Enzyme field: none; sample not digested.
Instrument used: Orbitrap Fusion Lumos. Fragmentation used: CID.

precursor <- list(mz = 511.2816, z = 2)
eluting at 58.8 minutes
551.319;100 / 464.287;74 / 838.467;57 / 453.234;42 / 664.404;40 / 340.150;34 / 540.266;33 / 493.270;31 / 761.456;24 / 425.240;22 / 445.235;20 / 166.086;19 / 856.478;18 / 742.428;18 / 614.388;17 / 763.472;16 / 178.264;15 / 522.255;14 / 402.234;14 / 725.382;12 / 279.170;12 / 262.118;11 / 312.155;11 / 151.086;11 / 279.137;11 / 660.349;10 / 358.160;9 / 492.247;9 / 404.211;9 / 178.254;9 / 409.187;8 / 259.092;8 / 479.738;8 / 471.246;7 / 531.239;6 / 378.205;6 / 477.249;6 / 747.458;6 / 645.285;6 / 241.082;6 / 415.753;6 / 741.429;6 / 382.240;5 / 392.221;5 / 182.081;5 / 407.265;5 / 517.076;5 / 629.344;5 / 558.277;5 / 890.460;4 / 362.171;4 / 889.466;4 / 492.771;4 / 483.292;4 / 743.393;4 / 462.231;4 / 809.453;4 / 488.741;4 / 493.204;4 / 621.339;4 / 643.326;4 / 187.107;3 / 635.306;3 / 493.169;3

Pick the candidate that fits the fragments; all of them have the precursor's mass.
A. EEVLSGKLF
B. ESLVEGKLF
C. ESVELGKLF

Candidate A.

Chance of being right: 0.99
Fragment matches:
ion	m/z
y1+	166.086
b2-H2O+	241.082
b2+	259.092
y2+	279.170
b3-H2O+	340.150
b3+	358.160
y7++	382.240
y3+	407.265
b4-H2O+	453.234
y4+	464.287
b4+	471.246
b5-H2O+	540.266
y5+	551.319
b5+	558.277
y6+	664.404
b7-H2O+	725.382
b7+	743.393
y7+	763.472
b8-H2O+	838.467
b8+	856.478